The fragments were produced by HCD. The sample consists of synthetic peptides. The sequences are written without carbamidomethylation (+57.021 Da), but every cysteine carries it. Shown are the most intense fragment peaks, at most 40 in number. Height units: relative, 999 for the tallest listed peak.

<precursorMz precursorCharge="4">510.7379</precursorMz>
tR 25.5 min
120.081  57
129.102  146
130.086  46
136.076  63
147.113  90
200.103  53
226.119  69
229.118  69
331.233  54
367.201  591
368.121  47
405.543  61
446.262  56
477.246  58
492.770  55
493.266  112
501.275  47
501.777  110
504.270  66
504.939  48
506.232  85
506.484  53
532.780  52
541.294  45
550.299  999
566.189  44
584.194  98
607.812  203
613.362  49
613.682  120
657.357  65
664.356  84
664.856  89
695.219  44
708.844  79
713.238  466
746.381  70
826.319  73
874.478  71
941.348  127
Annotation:
y1 +K 147.113
y3 +LA 331.233
y4 +D 446.262
y6 +YH 746.381
y7 +K 874.478
y8(2+) +Q 501.777
y9(2+) +P 550.299
y9(3+) 367.201
y10(2+) +D 607.812
y10(3+) 405.543
y11(2+) +L 664.356
b3 +DDH 368.121
b5 +SE 584.194
b6 +E 713.238
b7 +L 826.319
b8 +D 941.348
y1-H2O 129.102
y1-NH3 130.086
y8-H2O(2+) 492.770
y9-H2O(2+) 541.294
b5-H2O 566.189
prec-H2O(4+) 506.232
prec-NH3(4+) 506.484
int. PQ 226.119
int. LD 229.118
Imm-Y 136.076
y11(2+) iso1 664.856
Proposed peptides:
1. DDHSEELDPQKYHDLAK (secure, 99%)
Theoretical neutral mass: 2038.9232 Da
Intensity explained: 82%
Bond coverage: 11 of 16